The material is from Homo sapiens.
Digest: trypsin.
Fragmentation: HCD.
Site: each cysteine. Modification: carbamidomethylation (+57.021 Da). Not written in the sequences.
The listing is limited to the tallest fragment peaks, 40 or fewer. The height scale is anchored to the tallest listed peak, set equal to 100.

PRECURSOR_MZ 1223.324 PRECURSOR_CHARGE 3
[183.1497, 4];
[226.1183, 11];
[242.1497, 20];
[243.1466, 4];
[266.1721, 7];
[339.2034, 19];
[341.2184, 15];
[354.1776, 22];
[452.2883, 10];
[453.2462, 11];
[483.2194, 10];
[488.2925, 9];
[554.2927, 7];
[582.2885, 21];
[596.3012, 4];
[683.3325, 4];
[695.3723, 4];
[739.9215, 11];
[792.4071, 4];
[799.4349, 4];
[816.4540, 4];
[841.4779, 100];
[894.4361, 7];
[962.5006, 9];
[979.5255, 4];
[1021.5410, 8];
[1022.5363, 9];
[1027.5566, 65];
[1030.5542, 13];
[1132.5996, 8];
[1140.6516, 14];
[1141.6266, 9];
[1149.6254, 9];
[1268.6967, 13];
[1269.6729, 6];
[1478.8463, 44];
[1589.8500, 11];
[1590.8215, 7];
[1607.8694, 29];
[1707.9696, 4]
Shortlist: {"LQVFLNTYGIQTQTPQQVEPIQIWPQQELVK as its M+1 isotope": 0.90}
PTMs: none
Theoretical neutral mass: 3665.9457 Da
Share of listed intensity explained: 89%
Source protein: Phosphorylase b kinase regulatory subunit beta (PHKB, Q93100)
Location: 506-536
Precursor neutral mass: 3666.950 Da (M+1 peak)
Residues the ladder does not order: L1-Q2, L5-T7, G9-I10, Q11-T14, P15-E19, P20-I21, P25-K31
Labelled peaks: 841.4779 = y7+, 1027.5566 = y8+, 1140.6516 = y9+, 1268.6967 = y10+, 1478.8463 = y12+, 739.9215 = y12++, 1030.5542 = y17++, 242.1497 = b2+, 341.2184 = b3+, 488.2925 = b4+, 816.4540 = b7+, 979.5255 = b8+, 1149.6254 = b10+, 1607.8694 = b14+, 1021.5410 = y17-H2O++, 799.4349 = b7-NH3+, 962.5006 = b8-NH3+, 1132.5996 = b10-NH3+, 1589.8500 = b14-H2O+, 1590.8215 = b14-NH3+, 226.1183 = int. PQ, 339.2034 = int. PIQ, 354.1776 = int. PQQ, 452.2883 = int. PIQI, 453.2462 = int. PQQV, 483.2194 = int. PQQE, 582.2885 = int. PQQVE, 596.3012 = int. PQQEL, 695.3723 = int. PQQELV